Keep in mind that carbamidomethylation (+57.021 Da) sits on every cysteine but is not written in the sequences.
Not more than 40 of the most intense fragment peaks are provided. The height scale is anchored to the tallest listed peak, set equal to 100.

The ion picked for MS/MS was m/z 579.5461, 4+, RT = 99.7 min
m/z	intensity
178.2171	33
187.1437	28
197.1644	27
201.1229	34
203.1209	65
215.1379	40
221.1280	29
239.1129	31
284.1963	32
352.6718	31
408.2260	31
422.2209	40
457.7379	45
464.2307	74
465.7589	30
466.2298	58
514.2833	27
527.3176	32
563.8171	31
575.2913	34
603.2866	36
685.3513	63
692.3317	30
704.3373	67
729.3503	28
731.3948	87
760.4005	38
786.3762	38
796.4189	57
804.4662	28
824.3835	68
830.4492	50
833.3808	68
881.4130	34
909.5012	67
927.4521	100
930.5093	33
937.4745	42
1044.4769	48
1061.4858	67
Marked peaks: y4 466.2298; y5 603.2866; y6 704.3373; y6²⁺ 352.6718; y7 833.3808; y9 1061.4858; b7²⁺ 422.2209; b8²⁺ 457.7379; b9²⁺ 514.2833; b10²⁺ 563.8171; b12²⁺ 685.3513; y9-NH3 1044.4769; p-NH3⁴⁺ 575.2913; int. ALV 284.1963
Peptide call: KLTFDTHALVQDLETHGFDK
Confidence: 0.99
Competing matches: none found
Chemical formula: C104H159N27O33; Monoisotopic mass: 2314.1594 Da; Observed mass: 2314.155 Da; Residues the ladder does not order: K1-H7, G17-K20

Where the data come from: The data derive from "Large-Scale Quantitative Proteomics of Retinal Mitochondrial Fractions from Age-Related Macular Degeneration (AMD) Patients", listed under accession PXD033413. Sample source (organism): Homo sapiens. The sample: material: retinal pigment epithelium, organelle-enriched fraction; clinical group: early AMD (Minnesota Grading System stage 2). The protease here was trypsin. The instrument in this experiment was Orbitrap Fusion Lumos.